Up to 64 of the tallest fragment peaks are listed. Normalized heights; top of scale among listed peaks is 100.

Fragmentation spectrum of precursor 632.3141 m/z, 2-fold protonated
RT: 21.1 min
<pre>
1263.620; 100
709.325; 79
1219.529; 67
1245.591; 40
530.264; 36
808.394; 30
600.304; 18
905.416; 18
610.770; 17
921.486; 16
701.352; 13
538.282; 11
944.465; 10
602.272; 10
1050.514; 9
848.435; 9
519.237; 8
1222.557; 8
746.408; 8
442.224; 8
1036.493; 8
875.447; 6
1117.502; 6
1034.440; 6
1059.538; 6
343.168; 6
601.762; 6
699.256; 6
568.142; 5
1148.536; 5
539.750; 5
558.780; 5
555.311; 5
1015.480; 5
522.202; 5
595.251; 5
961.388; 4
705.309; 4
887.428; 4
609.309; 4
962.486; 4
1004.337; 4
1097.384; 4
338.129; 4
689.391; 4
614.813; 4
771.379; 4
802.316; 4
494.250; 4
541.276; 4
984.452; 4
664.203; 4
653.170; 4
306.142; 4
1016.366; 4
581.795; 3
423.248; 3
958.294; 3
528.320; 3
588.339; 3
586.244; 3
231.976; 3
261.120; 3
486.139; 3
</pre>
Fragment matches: 709.33 y6+ | 808.39 y7+ +V | 921.49 y8+ +L | 1050.51 y9+ +E | 343.17 b3+ +VNE | 555.31 b5+ +LV | 771.38 b7+ +SE | 538.28 b5-NH3+
Putative peptide: VNELVSEGNFR
Confidence: 99%
Other candidates: -
Formula: C54H86N16O19
Precursor mass error: -9.4 ppm
Intensity explained: 23%
Neutral mass: 1262.614 Da
Residues whose order the peaks leave open: V1-N2, S6-E7, G8-R11

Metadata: Taxonomy: Periconia digitata. The sample: strain: Y3 (CNCM I-4278); material: mycelium. Protease used: trypsin. MS used: timsTOF Pro.